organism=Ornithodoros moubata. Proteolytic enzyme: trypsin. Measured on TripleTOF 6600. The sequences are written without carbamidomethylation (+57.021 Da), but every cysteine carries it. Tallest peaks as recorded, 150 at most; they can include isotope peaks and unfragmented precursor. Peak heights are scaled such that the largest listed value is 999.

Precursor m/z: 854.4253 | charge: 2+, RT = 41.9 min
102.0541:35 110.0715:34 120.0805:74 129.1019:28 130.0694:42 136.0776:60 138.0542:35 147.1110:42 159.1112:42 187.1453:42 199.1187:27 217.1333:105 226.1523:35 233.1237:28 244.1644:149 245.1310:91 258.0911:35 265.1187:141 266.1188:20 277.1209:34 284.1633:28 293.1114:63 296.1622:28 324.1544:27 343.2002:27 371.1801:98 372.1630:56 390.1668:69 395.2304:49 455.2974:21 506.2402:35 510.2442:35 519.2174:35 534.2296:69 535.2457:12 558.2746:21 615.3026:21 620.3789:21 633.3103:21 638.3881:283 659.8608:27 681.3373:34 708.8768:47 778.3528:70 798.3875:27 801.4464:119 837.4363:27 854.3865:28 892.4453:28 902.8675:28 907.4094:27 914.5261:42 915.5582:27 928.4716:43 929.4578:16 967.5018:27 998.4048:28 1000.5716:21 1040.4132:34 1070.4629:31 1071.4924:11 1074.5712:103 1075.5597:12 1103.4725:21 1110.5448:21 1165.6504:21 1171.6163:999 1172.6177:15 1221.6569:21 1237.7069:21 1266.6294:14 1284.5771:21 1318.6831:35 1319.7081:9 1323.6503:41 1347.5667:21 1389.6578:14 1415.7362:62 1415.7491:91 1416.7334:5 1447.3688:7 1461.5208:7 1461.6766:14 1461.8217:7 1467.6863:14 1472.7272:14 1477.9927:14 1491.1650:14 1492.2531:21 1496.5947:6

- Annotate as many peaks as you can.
  y1 147.1110
y2 244.1644
y6 638.3881
y7 801.4464
y8 914.5261
y9 1074.5712
y10 1171.6163
y11 1318.6831
y12 1415.7362
b2 293.1114
b3 390.1668
b7 907.4094
b8 1070.4629
y1-H2O 129.1019
y2-H2O 226.1523
y6-H2O 620.3789
b4-H2O 519.2174
a1 102.0541
a2 265.1187
internal-PC 258.0911
internal-PPT 296.1622
internal-PPTV 395.2304
internal-PFPCLY 778.3528
immonium F 120.0805
immonium Y 136.0776
y10 isotope 1172.6177
y12 isotope 1416.7334

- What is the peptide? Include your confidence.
  1. EYPFPCLYPPTVPK (0.99)